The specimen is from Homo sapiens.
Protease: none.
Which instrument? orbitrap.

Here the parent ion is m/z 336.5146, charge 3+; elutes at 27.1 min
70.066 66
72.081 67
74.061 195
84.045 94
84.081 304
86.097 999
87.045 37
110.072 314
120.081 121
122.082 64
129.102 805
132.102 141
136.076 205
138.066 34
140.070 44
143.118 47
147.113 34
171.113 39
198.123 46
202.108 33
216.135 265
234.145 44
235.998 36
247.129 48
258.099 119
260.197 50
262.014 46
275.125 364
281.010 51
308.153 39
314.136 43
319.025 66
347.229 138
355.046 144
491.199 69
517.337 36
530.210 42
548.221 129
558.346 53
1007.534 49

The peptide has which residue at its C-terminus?
Leucine or isoleucine, i.e. L/I.

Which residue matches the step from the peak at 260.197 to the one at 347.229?
The spacing comes out at 87.032. That corresponds to serine (S), residue mass 87.032.

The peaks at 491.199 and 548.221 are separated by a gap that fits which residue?
Difference 57.022, in line with glycine (G) (residue mass 57.021).

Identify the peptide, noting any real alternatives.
{"HHTDGLSKI": "99%"}

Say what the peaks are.
74.061 is imm. T, 84.081 is imm. K-NH3, 86.097 is imm. L/I, 110.072 is imm. H, 132.102 is y1, 138.066 is b2++, 143.118 is internal-GL-CO, 171.113 is internal-GL, 198.123 is internal-SK-H2O, 216.135 is internal-SK, 247.129 is a2, 260.197 is y2, 275.125 is b2, 347.229 is y3, 491.199 is b4, 517.337 is y5, 530.210 is b5-H2O, 548.221 is b5

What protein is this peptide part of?
Sentrin-specific protease 6 (SENP6, Q9GZR1), residues 903 to 911.